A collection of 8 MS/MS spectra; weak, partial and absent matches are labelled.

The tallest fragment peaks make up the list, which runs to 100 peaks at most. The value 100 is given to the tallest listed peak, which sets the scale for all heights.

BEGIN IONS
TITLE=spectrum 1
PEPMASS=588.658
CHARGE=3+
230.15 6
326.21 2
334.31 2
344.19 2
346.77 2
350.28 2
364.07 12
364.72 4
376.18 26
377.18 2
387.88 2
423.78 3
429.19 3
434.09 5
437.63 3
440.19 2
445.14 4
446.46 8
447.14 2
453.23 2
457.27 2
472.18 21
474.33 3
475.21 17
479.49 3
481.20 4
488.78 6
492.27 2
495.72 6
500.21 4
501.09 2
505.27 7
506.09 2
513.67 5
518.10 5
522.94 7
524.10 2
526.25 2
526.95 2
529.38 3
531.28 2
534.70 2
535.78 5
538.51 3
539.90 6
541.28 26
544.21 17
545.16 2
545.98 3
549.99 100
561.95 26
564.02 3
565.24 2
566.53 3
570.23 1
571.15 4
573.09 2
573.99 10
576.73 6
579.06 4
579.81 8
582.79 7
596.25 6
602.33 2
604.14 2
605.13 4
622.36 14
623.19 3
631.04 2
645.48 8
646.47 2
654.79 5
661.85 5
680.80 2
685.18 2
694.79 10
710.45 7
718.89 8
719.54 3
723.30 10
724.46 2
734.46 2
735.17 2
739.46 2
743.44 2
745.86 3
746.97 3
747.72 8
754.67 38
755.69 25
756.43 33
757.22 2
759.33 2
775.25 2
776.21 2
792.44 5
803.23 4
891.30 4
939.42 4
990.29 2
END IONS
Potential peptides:
1. (tmt)-NLNRFS(ph)TFVK(tmt), highly likely, 85%
2. (tmt)-NLNRFST(ph)FVK(tmt), less likely, 15%
The peaks do not settle the modification site.
Peak annotations, assuming the first: 344.19 b1, 364.07 b4++, 376.18 y1, 377.18 y1 iso1, 472.18 b6-H3PO4++, 475.21 y2, 522.94 b7-H3PO4++, 571.15 b3, 596.25 b8-H3PO4++, 622.36 y3, 623.19 y3 iso1, 694.79 b9++, 723.30 y4, 724.46 y4 iso1, 792.44 y5-H3PO4, 939.42 y6-H3PO4

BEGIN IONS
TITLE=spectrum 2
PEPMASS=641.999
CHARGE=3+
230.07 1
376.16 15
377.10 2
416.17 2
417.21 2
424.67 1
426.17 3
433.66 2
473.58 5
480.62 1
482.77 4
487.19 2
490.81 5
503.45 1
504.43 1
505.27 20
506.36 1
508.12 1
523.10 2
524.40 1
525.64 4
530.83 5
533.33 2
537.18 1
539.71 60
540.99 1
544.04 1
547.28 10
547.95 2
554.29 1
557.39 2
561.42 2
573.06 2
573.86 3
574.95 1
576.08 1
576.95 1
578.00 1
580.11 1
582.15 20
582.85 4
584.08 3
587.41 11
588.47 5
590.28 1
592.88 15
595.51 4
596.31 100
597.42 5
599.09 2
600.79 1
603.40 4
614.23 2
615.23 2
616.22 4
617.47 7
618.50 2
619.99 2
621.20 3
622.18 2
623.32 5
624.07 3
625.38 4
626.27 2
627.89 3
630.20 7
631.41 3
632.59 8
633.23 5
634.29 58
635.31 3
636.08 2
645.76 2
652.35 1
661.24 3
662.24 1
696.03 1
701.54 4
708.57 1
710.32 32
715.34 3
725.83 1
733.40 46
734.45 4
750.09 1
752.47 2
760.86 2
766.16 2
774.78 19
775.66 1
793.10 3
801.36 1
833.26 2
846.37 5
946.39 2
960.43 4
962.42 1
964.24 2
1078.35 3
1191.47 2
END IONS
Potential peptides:
1. (tmt)-S(ph)SHETLNIVEEK(tmt), about even, 45%
2. (tmt)-SS(ph)HETLNIVEEK(tmt), less likely, 35%
3. (tmt)-SSHET(ph)LNIVEEK(tmt), less likely, 15%
The peaks do not settle the modification site.
Peak annotations, assuming the first: 376.16 y1, 426.17 b5++, 482.77 b6++, 490.81 b7-H3PO4++, 505.27 y2, 506.36 y2 iso1, 539.71 b7++, 547.28 b8-H3PO4++, 587.41 b8-H2O++, 596.31 b8++, 621.20 b3, 634.29 y3, 635.31 y3 iso1, 661.24 b10-H3PO4++, 710.32 b10++, 715.34 y4-H2O, 733.40 y4, 734.45 y4 iso1, 774.78 b11++, 846.37 y5, 960.43 y6, 1078.35 b7

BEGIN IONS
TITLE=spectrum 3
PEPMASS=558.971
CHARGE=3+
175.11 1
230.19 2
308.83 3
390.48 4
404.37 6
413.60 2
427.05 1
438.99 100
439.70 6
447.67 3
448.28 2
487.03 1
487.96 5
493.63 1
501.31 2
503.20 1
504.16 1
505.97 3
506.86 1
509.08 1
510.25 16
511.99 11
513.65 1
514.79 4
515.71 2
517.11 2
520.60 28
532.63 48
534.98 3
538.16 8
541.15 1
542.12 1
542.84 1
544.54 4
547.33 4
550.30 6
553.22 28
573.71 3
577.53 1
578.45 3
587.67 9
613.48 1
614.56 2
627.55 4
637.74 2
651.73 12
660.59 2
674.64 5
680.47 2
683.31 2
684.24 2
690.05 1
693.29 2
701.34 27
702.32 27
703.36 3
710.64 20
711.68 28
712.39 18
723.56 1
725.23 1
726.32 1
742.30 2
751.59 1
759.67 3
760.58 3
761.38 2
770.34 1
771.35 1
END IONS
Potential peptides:
1. (tmt)-GK(tmt)YS(ph)PTVQTR, almost certain, 98%
Peak annotations: 438.99 b4-H3PO4++, 538.16 b6-H3PO4++, 553.22 precursor-H2O+++, 587.67 b7-H3PO4++, 651.73 b8-H3PO4++, 701.34 y6

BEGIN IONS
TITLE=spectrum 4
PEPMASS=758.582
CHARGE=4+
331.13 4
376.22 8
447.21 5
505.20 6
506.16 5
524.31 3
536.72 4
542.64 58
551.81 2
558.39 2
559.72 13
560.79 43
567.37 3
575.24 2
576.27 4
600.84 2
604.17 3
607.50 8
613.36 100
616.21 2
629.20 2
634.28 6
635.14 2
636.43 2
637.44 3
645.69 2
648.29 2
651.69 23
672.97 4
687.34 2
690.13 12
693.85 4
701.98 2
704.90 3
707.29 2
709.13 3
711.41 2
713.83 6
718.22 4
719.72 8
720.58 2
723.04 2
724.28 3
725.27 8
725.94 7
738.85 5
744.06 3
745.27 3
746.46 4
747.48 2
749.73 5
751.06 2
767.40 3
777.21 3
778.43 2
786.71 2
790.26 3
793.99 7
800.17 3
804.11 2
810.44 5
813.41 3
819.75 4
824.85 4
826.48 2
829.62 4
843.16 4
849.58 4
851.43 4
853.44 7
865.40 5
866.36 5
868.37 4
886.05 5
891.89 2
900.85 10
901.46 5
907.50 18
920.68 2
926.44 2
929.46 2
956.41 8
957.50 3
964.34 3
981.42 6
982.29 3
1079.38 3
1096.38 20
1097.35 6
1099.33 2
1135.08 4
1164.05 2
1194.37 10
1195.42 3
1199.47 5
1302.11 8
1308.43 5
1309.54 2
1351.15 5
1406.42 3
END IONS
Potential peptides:
1. (tmt)-FT(ph)GSFDDDPDPHRDPYGEEVDRR, about even, 55%
2. (tmt)-FTGS(ph)FDDDPDPHRDPYGEEVDRR, about even, 45%
The peaks do not settle the modification site.
Peak annotations, assuming the first: 331.13 y2, 542.64 y13+++, 558.39 b2, 560.79 y9++, 613.36 y15+++, 651.69 y16+++, 690.13 y17+++, 813.41 y13++, 907.50 b14-H3PO4++, 964.34 b6, 981.42 b7-H3PO4, 982.29 b7-H3PO4 iso1, 1079.38 b7, 1096.38 b8-H3PO4, 1097.35 b8-H3PO4 iso1, 1194.37 b8, 1195.42 b8 iso1, 1302.11 b21-H3PO4++, 1406.42 b10

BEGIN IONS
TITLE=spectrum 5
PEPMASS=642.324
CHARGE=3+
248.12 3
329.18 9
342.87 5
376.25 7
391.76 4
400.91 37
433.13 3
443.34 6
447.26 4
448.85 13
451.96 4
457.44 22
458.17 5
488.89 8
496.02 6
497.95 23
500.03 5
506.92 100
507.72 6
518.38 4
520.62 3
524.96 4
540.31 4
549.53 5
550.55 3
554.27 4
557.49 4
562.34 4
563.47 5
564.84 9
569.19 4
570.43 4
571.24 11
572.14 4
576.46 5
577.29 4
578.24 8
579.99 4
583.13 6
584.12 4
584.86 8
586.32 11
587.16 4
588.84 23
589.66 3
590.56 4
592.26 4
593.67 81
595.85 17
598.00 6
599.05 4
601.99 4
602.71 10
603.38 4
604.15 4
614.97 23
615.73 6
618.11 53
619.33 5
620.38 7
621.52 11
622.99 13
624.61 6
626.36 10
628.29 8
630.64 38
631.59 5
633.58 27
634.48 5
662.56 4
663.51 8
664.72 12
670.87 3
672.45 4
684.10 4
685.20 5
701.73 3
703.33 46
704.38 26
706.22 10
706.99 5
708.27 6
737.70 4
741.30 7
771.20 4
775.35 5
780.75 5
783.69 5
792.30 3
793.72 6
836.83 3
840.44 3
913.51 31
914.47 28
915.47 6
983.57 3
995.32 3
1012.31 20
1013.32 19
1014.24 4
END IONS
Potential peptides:
1. (tmt)-VTSSVPLPSGSTSS(ph)PGR, highly likely, 85%
2. (tmt)-VTSSVPLPSGSTS(ph)SPGR, less likely, 10%
The peaks do not settle the modification site.
Peak annotations, assuming the first: 329.18 y3 or b1, 400.91 b6++, 506.92 y10++, 583.13 y5, 586.32 y6-H3PO4 or b4-H2O, 602.71 y12-H2O++, 621.52 b11++, 703.33 b5, 704.38 b5 iso1, 771.20 y7, 913.51 b7, 1012.31 y10

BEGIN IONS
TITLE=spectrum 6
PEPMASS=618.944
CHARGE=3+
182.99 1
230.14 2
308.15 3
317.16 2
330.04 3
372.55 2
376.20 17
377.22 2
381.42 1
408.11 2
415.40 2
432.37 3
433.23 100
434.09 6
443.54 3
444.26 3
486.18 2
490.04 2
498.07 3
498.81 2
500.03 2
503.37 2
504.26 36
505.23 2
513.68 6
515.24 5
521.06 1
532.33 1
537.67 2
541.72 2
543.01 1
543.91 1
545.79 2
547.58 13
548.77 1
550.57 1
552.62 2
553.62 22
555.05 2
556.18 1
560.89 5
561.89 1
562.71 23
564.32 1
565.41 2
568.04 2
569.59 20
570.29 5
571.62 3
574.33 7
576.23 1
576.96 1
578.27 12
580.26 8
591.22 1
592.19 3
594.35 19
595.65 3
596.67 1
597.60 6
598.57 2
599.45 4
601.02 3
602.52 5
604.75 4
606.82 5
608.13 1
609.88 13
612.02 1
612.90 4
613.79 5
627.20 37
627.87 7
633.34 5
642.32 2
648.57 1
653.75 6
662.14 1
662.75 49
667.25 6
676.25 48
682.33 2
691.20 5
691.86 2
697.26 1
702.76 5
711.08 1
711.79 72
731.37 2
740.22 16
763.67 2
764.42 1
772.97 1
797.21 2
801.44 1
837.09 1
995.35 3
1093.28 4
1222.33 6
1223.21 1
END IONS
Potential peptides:
1. (tmt)-TIAS(ph)DS(ph)EEEAGK(tmt), highly likely, 95%
Peak annotations: 317.16 y4++, 376.20 y1, 377.22 y1 iso1, 433.23 y2, 434.09 y2 iso1, 444.26 b2, 498.07 b7-H3PO4++, 504.26 y3, 505.23 y3 iso1, 515.24 b3, 547.58 b7++, 562.71 b8-H3PO4++, 578.27 y8-H2O++, 627.20 b9-H3PO4++, 633.34 y4, 662.75 b10-H3PO4++, 667.25 b9-H2O++, 676.25 b9++, 691.20 b11-H3PO4++, 702.76 b10-H2O++, 711.79 b10++, 740.22 b11++, 995.35 b7-H3PO4, 1093.28 b7, 1222.33 b8, 1223.21 b8 iso1

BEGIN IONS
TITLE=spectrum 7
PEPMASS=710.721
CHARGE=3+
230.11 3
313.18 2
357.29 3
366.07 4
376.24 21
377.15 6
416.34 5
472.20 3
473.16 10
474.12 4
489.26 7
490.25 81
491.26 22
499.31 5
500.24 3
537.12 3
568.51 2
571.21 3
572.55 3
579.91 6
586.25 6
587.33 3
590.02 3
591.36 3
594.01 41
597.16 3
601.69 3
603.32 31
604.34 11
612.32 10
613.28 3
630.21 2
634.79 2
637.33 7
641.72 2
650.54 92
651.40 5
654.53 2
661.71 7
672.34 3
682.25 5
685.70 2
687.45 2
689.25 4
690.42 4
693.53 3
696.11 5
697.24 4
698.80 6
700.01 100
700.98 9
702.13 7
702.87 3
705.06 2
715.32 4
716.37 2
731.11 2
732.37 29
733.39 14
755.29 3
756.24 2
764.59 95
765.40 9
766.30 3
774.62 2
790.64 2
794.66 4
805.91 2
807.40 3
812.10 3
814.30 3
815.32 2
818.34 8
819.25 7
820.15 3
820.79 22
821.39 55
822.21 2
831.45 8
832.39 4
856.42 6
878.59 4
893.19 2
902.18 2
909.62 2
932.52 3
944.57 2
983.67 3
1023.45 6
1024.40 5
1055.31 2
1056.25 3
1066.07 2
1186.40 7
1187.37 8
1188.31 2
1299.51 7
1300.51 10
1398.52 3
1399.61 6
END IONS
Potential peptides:
1. (tmt)-SSLLPT(ph)DYLVEINK(tmt), more likely than not, 65%
2. (tmt)-SS(ph)LLPTDYLVEINK(tmt), less likely, 15%
3. (tmt)-S(ph)SLLPTDYLVEINK(tmt), less likely, 15%
The peaks do not settle the modification site.
Peak annotations, assuming the first: 376.24 y1, 377.15 y1 iso1, 472.20 y2-H2O, 473.16 y2-NH3 or y6++, 489.26 a3, 490.25 y2, 491.26 y2 iso1, 594.01 b8++, 603.32 y3, 604.34 y3 iso1, 612.32 b4-H2O or y8++, 650.54 b9++, 700.01 b10++, 732.37 y4, 733.39 y4 iso1, 764.59 b11++, 807.40 y11++, 821.39 b12++, 831.45 y5, 832.39 y5 iso1, 944.57 y6, 1023.45 b7, 1024.40 b7 iso1, 1186.40 b8, 1299.51 b9

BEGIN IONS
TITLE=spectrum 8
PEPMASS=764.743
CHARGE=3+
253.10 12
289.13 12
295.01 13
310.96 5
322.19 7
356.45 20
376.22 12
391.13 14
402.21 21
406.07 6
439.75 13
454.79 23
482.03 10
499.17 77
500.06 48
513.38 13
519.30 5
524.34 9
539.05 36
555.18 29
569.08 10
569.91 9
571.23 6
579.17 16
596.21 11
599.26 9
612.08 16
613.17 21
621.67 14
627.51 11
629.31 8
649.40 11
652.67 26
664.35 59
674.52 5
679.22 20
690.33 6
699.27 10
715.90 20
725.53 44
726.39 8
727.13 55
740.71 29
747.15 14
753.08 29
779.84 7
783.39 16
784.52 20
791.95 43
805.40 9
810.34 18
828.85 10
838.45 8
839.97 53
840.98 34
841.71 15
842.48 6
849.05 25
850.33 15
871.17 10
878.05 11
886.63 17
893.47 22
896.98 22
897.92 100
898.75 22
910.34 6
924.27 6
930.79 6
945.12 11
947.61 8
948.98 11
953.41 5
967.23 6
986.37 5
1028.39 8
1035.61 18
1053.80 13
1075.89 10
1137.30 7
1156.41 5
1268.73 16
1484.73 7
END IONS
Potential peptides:
1. (tmt)-RETLSQIS(ph)DDLLIPGLGR, more likely than not, 70%
2. (tmt)-RETLS(ph)QISDDLLIPGLGR, less likely, 20%
3. (tmt)-RET(ph)LSQISDDLLIPGLGR, less likely, 5%
The peaks do not settle the modification site.
Peak annotations, assuming the first: 402.21 y4, 499.17 y5, 599.26 b3-NH3, 621.67 b9-H3PO4++, 679.22 b10-H3PO4++, 690.33 y13-H3PO4++, 725.53 y7, 726.39 y7 iso1, 784.52 b11++, 791.95 b12-H3PO4++, 838.45 y8, 896.98 b14-H3PO4++, 897.92 b13++, 945.12 y17-H2O++, 953.41 y9

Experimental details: The sample analysed here came from Homo sapiens. The study asks how the liver proteome and phosphoproteome change when chronic hepatitis C is treated with direct-acting antivirals. Paired liver biopsies from 8 patients, taken before and immediately after treatment, were TMT-labelled and analysed for global proteins and phosphopeptides. Lysates reduced, alkylated, methanol/chloroform precipitated, LysC/trypsin digested, TMT10plex labelled, pooled; Fe-NTA phosphopeptide enrichment; nanoLC C18 Orbitrap, SPS-MS3 (HCD) and a second HCD-MS2 ion-trap analysis. Instrument | Orbitrap Fusion. Fragment masses are of low resolution, good to about 0.5 m/z.